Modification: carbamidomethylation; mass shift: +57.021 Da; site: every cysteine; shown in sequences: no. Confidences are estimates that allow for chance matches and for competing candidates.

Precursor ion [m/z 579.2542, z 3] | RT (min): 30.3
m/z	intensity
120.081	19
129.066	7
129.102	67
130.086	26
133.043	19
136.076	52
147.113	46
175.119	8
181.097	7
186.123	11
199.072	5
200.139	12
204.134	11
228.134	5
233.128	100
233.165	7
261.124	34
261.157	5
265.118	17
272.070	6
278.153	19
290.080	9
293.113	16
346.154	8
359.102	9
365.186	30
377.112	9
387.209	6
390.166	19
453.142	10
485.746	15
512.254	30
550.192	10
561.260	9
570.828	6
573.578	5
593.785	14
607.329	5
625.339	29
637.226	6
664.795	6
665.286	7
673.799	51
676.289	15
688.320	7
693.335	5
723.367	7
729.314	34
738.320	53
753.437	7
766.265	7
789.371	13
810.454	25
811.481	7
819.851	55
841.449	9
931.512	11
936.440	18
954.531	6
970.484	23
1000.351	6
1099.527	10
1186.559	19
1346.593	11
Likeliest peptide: PYECSECGKIFSMK (confident)
Modifications: only the fixed ones
Formula: C74H114N18O24S3
Calculated monoisotopic mass: 1734.7416 Da
Mass error: -0.4 ppm
Intensity explained: 84%
Precursor neutral mass: 1734.741 Da
Residues the ladder does not order: none
Fragment matches:
120.081,immonium F
129.102,y(1)-H2O
130.086,y(1)-NH3
133.043,immonium C(cam)
136.076,immonium Y
147.113,y(1)
186.123,int(GK)
233.128,a(2)
233.165,int(IF-CO)
261.124,b(2)
261.157,int(IF)
265.118,int(YE-CO)
272.070,int(EC-H2O)
278.153,y(2)
290.080,int(EC)
293.113,int(YE)
346.154,int(CGK)
359.102,int(ECS-H2O)
365.186,y(3)
377.112,int(ECS)
390.166,b(3)
453.142,int(YEC)
485.746,y(8)(2+)
512.254,y(4)
550.192,b(4)
573.578,prec-NH3(3+)
593.785,y(10)(2+)
607.329,y(5)-H2O
625.339,y(5)
637.226,b(5)
664.795,y(11)-H2O(2+)
665.286,y(11)-NH3(2+)
673.799,y(11)(2+)
729.314,y(12)-H2O(2+)
738.320,y(12)(2+)
753.437,y(6)
766.265,b(6)
810.454,y(7)
819.851,y(13)(2+)
970.484,y(8)
1099.527,y(9)
1186.559,y(10)
1346.593,y(11)

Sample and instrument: Conditions of this sample: run type: standard. The data were collected using HCD fragmentation. These are synthetic peptides, not a digest.